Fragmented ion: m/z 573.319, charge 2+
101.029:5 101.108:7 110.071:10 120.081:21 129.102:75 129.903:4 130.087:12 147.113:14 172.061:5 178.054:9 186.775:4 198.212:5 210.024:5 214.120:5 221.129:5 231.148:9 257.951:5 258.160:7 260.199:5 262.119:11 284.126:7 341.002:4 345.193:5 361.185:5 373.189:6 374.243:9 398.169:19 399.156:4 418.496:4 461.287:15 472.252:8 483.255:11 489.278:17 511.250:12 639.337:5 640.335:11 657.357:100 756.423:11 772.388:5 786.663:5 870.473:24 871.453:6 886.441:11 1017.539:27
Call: KFNVPADNIK
Certainty: 0.99
PTMs: none
Molecular formula: C52H84N14O15
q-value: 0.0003
Order taken from the database: P5-D7
Annotated peaks: y6 at 657.357, y1-H2O at 129.102, y9 at 1017.539, y8 at 870.473, immonium F at 120.081, PADN internal at 398.169, b4 at 489.278, a4 at 461.287, y1 at 147.113, y1-NH3 at 130.087, PADNI internal at 511.250, b8 at 886.441, FN internal at 262.119, y7 at 756.423, b6-NH3 at 640.335, y3 at 374.243, b4-NH3 at 472.252, b2-H2O at 258.160, a1 at 101.108, PAD internal at 284.126, b3-NH3 at 373.189, y6-H2O at 639.337, b7 at 772.388, NV internal at 214.120, FNV internal at 361.185, y2 at 260.199

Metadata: Enzyme used for proteolysis: trypsin. The instrument was Q Exactive, and the fragmentation method was HCD.